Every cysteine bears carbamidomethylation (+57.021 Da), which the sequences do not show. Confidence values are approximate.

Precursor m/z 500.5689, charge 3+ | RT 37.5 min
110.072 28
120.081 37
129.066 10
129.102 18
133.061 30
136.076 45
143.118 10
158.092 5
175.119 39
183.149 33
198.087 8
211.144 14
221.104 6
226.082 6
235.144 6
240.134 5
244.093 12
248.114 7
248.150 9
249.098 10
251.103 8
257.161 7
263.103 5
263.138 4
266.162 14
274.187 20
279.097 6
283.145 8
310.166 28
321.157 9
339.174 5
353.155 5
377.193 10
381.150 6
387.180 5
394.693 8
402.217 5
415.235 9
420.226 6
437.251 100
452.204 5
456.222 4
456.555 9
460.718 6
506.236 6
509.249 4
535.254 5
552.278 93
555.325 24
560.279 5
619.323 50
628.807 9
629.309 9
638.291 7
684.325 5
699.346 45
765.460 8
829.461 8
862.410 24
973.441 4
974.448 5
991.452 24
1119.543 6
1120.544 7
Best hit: N(deam)QHKEYFDYVR
How sure: 55%
Alternative assignments: NQ(deam)HKEYFDYVR (45%)
The doubt is over which residue is modified.
Matched peaks (top candidate): 175.119 (y1), 274.187 (y2), 437.251 (y3), 552.278 (y4), 699.346 (y5), 862.410 (y6), 991.452 (y7), 1119.543 (y8), 560.279 (y8(2+)), 628.807 (y9(2+)), 244.093 (b2), 381.150 (b3), 509.249 (b4), 638.291 (b5), 158.092 (y1-17), 257.161 (y2-17), 420.226 (y3-17), 535.254 (y4-17), 973.441 (y7-18), 684.325 (y10-17(2+)), 226.082 (b2-18), 353.155 (a3), 235.144 (YV-28 internal), 251.103 (DY-28 internal), 263.103 (FD internal), 263.138 (YV internal), 266.162 (HK internal), 279.097 (DY internal), 110.072 (imm H), 120.081 (imm F), 136.076 (imm Y), 629.309 (y9(2+) iso1), 974.448 (y7-18 iso1), 1120.544 (y8 iso1)

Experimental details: Sample from Homo sapiens. Proteins were proteolysed with trypsin. Dissociation method: HCD.